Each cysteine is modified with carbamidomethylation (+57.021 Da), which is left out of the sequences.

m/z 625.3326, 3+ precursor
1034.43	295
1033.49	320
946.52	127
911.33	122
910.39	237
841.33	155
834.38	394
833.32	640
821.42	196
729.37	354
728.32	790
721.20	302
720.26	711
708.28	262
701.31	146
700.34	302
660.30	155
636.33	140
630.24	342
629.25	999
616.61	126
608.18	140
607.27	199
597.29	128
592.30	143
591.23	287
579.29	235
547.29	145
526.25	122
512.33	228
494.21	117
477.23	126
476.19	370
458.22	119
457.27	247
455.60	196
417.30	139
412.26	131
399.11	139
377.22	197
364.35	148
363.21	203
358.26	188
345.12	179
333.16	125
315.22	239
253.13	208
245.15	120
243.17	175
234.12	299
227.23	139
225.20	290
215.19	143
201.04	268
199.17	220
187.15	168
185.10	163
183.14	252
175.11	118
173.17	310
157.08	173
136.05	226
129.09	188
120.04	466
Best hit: (ac)-ILGMGDVLSLIEDIESK - 45%
Peak assignments:
129.09 → y1-H2O
234.12 → y2
345.12 → y3-H2O
363.21 → y3
412.26 → b8-H2O^2
417.30 → y7^2
457.27 → b4
476.19 → y4
477.23 → y4+i
512.33 → b10-H2O^2
591.23 → y5
592.30 → y5+i
629.25 → b6
630.24 → b6+i
720.26 → y6
721.20 → y6+i
728.32 → b7
729.37 → b7+i
821.42 → b15^2
833.32 → y7
834.38 → y7+i
841.33 → b8
910.39 → b9-H2O
911.33 → b9-H2O+i
946.52 → y8
1033.49 → y9

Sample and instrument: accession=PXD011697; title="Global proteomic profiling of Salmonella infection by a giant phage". The sample was prepared from Salmonella phage SPN3US. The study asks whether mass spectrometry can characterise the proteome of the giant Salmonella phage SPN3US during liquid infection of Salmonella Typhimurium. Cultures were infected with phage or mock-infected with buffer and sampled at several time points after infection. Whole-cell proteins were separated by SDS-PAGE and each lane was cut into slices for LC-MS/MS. Sample details: material: cells; medium: M9CA medium with glucose. Proteolysis: trypsin. Acquisition instrument: Orbitrap Fusion Lumos. Fragment m/z values are accurate only to about 0.5.